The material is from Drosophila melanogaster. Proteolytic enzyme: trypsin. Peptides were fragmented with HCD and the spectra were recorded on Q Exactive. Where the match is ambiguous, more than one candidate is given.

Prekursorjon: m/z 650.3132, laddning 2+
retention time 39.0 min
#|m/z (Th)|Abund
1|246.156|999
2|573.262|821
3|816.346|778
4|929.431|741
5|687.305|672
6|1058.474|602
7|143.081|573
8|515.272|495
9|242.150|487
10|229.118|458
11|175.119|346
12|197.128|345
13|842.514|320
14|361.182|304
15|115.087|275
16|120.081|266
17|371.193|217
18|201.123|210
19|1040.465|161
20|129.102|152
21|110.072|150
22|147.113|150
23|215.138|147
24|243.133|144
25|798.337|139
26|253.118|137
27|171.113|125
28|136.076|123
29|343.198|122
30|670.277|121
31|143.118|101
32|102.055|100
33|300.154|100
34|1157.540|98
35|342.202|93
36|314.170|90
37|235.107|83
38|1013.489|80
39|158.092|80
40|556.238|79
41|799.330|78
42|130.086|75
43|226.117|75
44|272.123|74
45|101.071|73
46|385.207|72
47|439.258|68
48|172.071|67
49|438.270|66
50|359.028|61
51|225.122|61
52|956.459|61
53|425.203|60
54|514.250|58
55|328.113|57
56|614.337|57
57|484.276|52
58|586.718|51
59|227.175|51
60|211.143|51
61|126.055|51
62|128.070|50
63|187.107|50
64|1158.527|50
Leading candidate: AAVELENPDDAR (0.99)
PTMs: none
Monoisotopic mass: 1298.6103 Da
Intensity explained: 72%
Cleavages seen: 9 of 11
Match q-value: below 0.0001
Protein: Pre-mRNA-processing factor 6 (Prp6, Q9VVU6)
Measured neutral mass: 1298.612 Da
Order not fixed by the main ion series: P8-D9
What each peak is: 175.12 is y1, 246.16 is y2, 361.18 is y3, 573.26 is y5, 687.31 is y6, 816.35 is y7, 929.43 is y8, 1058.47 is y9, 1157.54 is y10, 143.08 is b2, 242.15 is b3, 371.19 is b4, 484.28 is b5, 158.09 is y1-NH3, 556.24 is y5-NH3, 670.28 is y6-NH3, 798.34 is y7-H2O, 1040.47 is y9-H2O, 115.09 is a2, 343.20 is a4, 143.12 is internal AV-CO, 171.11 is internal AV, 201.12 is internal VE-CO, 215.14 is internal EL-CO, 225.12 is internal EL-H2O, 229.12 is internal VE, 243.13 is internal EL, 300.15 is internal AVE, 328.11 is internal PDD, 342.20 is internal VEL, 102.06 is E immonium